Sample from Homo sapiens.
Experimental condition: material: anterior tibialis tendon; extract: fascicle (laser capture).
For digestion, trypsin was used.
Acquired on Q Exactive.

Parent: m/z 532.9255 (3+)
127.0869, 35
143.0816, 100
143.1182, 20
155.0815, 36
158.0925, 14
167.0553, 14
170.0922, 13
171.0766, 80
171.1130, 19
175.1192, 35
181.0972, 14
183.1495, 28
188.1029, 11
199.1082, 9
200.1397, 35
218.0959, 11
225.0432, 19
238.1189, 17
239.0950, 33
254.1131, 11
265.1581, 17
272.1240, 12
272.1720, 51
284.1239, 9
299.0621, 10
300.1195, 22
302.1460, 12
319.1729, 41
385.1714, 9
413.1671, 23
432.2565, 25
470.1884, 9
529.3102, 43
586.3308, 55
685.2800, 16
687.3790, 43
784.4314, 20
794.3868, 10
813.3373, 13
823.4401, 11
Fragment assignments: 175.12: y1 +R, 319.17: y3 +GS, 432.26: y4 +I, 529.31: y5 +P, 265.16: y5 2+, 586.33: y6 +G, 687.38: y7 +T, 784.43: y8 +P, 171.08: b2 +GP[Oxidation], 284.12: b3 +P[Oxidation], 470.19: b5 +GE, 685.28: b8 +SGA, 813.34: b10 +AG, 158.09: y1-NH3, 302.15: y3-NH3, 823.44: y9-H2O, 143.08: a2, 127.09: int GP-CO, 143.12: int IG-CO, 155.08: int GP, 171.11: int IG, 181.10: int PT-H2O, 199.11: int PT, 300.12: int P[Oxidation]GE, 413.17: int P[Oxidation]P[Oxidation]GE
ID: GP[Oxidation]P[Oxidation]GESGAAGPTGPIGSR, more likely than not, 70%